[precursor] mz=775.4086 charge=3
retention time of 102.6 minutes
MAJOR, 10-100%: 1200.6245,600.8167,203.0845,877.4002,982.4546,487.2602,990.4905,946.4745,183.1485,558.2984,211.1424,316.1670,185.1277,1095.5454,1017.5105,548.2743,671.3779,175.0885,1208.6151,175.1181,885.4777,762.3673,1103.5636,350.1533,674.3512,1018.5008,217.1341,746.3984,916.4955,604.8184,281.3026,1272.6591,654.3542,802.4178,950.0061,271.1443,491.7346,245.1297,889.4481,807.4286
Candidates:
  RYADTLFDILVAGSMLAPGGTR [99%]
Elemental formula: C103H166N28O31S
Calculated mass: 2323.1995 Da
Precursor mass error: +1.9 ppm
From protein: eIF5-mimic protein 1 (BZW2, Q9Y6E2)
Location: 63-84
Neutral mass: 2323.204 Da
Order not shown by the fragments: R1-D8, P18-T21
Fragment assignments: 982.4546 b8; 487.2602 y5; 946.4745 y10; 558.2984 y6; 316.1670 y3-NH3; 185.1277 int. LA; 1095.5454 b9; 1017.5105 y11; 548.2743 b9++; 671.3779 y7; 1208.6151 b10; 175.1181 y1; 217.1341 int. ML-CO; 604.8184 b10++; 654.3542 b11++; 802.4178 y8; 271.1443 y6-NH3++; 491.7346 b8++; 245.1297 int. ML; 889.4481 y9
Probably mixed in: MAFPLLDMVDLER (2+), giving 203.0845 b2; 350.1533 b3; 877.4002 y7; 990.4905 y8; 1018.5008 b9; 1200.6245 y10

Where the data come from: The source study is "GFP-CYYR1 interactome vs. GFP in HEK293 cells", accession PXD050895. The sample analysed here came from Homo sapiens. Proteins were proteolysed with trypsin. Data were collected with HCD fragmentation on Q Exactive HF-X.